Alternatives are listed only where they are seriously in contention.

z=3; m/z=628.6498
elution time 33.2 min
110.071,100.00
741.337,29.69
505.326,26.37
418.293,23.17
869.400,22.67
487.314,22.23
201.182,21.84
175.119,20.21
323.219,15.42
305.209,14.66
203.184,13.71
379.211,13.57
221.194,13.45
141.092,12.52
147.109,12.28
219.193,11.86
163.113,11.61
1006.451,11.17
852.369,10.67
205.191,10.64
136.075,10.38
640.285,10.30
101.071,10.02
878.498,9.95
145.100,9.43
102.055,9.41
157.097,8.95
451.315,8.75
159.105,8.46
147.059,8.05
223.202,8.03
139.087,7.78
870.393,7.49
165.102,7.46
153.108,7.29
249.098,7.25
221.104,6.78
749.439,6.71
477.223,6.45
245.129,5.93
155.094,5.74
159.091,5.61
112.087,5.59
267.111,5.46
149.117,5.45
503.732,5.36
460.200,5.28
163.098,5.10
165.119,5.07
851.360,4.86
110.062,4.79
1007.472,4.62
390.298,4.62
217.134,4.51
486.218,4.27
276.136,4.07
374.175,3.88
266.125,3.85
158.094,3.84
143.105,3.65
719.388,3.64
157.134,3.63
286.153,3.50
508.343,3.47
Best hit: [iTRAQ8plex]-ISPFEHQTYC[Propionamide]QR
Match probability: 75%
Competing matches: none close
Assignments: 175.119 y1 | 477.223 y3 | 640.285 y4 | 741.337 y5 | 869.400 y6 | 1006.451 y7 | 503.732 y7++ | 418.293 b1 | 505.326 b2 | 749.439 b4 | 878.498 b5 | 158.094 y1-NH3 | 286.153 y2-NH3 | 460.200 y3-NH3 | 852.369 y6-NH3 | 487.314 b2-H2O | 390.298 a1 | 217.134 internal PF-CO | 245.129 internal PF | 249.098 internal EH-H2O | 266.125 internal HQ | 267.111 internal EH | 101.071 Imm-Q | 102.055 Imm-E | 110.071 Imm-H | 112.087 Imm-R-NH3 | 136.075 Imm-Y

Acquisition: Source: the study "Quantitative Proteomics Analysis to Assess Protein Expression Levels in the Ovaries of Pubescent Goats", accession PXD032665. In terms of species, the sample is from Capra hircus. The sample: strain: Anhui white goat; material: ovary; itraq mix: prepubertal and pubertal ovaries. Peptides were produced with trypsin as the protease. Acquisition instrument: Q Exactive HF.